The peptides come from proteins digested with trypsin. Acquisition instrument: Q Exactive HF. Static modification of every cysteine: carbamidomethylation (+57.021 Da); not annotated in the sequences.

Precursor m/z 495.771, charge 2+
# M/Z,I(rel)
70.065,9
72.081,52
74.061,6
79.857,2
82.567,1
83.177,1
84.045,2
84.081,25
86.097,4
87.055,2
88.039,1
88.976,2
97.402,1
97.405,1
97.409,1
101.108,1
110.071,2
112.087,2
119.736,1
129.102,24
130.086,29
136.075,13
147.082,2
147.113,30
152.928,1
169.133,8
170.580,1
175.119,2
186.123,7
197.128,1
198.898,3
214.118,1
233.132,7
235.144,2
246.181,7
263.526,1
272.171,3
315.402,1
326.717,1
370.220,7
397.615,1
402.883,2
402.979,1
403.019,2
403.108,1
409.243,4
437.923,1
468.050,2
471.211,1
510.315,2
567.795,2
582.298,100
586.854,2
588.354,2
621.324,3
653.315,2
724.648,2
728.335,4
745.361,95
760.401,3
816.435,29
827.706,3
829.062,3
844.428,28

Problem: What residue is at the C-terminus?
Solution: Lysine, symbol K.

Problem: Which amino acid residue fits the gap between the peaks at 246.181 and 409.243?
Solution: Observed difference: 163.062. Matching residue: tyrosine (Y). Residue mass: 163.063.

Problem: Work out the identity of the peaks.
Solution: 147.113 is y1+, 246.181 is y2+, 409.243 is y3+, 621.324 is y5+, 214.118 is b2+, 370.220 is b3+, 582.298 is b5+, 745.361 is b6+, 844.428 is b7+, 129.102 is y1-H2O+, 130.086 is y1-NH3+, 760.401 is y6-NH3+, 728.335 is b6-NH3+, 87.055 is a1+, 186.123 is a2+, 816.435 is a7+, 70.065 is immonium P, 72.081 is immonium V, 84.081 is immonium K-NH3, 88.039 is immonium D, 101.108 is immonium K, 112.087 is immonium R-NH3, 136.075 is immonium Y

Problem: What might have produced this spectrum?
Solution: NVRPDYVK
Estimated confidence: 0.99

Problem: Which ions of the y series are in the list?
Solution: y1, y2, y3 and y5.